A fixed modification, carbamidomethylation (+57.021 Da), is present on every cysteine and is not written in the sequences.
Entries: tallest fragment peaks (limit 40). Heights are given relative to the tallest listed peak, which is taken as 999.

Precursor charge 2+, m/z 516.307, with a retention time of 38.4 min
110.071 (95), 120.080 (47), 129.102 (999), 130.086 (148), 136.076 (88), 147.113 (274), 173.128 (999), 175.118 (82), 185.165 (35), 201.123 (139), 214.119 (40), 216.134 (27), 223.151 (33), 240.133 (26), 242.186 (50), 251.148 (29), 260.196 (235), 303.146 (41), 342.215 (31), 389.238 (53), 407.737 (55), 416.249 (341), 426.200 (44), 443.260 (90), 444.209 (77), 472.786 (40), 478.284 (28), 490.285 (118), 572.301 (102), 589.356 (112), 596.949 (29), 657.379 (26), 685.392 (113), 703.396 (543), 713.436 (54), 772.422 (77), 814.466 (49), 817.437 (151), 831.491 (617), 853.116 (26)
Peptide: SIKNVTELK
Estimated confidence: 99%
Other candidates: -
PTMs: none
Elemental formula: C45H82N12O15
Calculated mass: 1030.6023 Da
Cleavages seen: 8 of 8
Taxon: Homo sapiens
Precursor neutral mass: 1030.599 Da
Residues the ladder does not order: none
Fragment assignments:
110.071 95 unknown
120.080 47 unknown
129.102 999 y1-H2O
130.086 148 y1-NH3
136.076 88 unknown
147.113 274 y1
173.128 999 a2
175.118 82 unknown
185.165 35 unknown
201.123 139 b2
214.119 40 int NV
216.134 27 unknown
223.151 33 unknown
240.133 26 unknown
242.186 50 y2-H2O
251.148 29 unknown
260.196 235 y2
303.146 41 unknown
342.215 31 int KNV
389.238 53 y3
407.737 55 y7-NH3++
416.249 341 y7++
426.200 44 unknown
443.260 90 b4
444.209 77 int NVTE
472.786 40 y8++
478.284 28 unknown
490.285 118 y4
572.301 102 unknown
589.356 112 y5
596.949 29 unknown
657.379 26 unknown
685.392 113 y6-H2O
703.396 543 y6
713.436 54 unknown
772.422 77 b7
814.466 49 y7-NH3
817.437 151 unknown
831.491 617 y7
853.116 26 unknown

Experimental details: Taxon: Homo sapiens. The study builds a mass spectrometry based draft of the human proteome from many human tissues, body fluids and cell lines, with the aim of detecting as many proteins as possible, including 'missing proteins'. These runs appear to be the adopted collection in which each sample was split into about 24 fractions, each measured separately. The digest was prepared with trypsin. The spectra were recorded with HCD fragmentation.